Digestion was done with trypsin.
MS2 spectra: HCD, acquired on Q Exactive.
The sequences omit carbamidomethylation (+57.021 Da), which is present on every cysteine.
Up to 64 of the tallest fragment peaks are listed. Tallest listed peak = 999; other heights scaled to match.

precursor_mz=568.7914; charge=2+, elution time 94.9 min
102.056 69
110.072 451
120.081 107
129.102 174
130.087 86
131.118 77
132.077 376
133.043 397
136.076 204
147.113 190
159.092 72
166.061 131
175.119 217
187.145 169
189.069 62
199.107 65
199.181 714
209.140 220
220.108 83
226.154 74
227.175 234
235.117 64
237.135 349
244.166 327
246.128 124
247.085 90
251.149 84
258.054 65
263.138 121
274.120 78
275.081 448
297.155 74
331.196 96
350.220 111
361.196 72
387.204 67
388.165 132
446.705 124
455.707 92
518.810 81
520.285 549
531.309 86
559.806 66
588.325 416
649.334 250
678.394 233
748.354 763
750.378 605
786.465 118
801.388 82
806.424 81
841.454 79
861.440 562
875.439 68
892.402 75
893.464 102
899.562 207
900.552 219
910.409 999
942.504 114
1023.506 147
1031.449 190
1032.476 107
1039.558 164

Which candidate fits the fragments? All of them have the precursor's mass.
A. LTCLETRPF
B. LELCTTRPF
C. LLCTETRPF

Best fit: C
Ion types: b and y; matched: 4 for A, 3 for B and 9 for C.

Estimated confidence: firm
Ions assigned:
263.138: y2
520.285: y4
649.334: y5
750.378: y6
910.409: y7
455.707: y7++
1023.506: y8
227.175: b2
387.204: b3
892.402: y7-H2O
446.705: y7-H2O++
199.181: a2
102.056: immonium E
120.081: immonium F
133.043: immonium C(cam)